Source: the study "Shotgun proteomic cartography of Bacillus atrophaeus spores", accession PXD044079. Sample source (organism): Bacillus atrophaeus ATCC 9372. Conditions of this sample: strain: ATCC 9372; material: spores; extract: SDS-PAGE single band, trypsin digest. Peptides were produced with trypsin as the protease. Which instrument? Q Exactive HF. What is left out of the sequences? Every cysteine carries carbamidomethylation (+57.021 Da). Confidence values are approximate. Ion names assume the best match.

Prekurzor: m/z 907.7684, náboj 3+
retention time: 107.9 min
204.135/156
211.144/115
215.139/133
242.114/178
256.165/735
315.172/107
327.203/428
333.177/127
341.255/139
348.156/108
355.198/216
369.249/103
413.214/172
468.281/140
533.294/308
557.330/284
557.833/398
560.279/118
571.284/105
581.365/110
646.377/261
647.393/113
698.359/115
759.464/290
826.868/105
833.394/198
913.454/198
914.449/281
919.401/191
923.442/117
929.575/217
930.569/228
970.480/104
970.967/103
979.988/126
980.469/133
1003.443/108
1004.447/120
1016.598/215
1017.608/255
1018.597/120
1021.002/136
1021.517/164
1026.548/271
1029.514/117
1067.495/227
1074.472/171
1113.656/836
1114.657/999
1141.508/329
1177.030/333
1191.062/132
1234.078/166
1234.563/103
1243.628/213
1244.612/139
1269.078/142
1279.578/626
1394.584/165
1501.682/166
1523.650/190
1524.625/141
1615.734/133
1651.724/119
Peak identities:
413.214: y3 +HEK
560.279: y4 +F
833.394: y6 +WS
980.469: y7 +F
1067.495: y8 +S
1279.578: y10 +PD
1394.584: y11 +D
1523.650: y12 +E
1651.724: y13 +K
919.401: y14²⁺ +W
1141.508: y18²⁺
1177.030: y19²⁺ +A
1269.078: y21²⁺ +AL
256.165: b3 +LAA
369.249: b4 +L
341.255: a4
327.203: AALA internal
Sequence: LAALASEEVWKEDPDSFWSFHEK
Chance of being right: 99%
Monoisotopic mass: 2720.2758 Da; Precursor mass error: +2.8 ppm; Explained intensity: 32%; Cleavages seen: 14 of 22; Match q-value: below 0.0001; Residues whose order the peaks leave open: L1-A2, S6-V9, P14-D15, W18-S19, H21-K23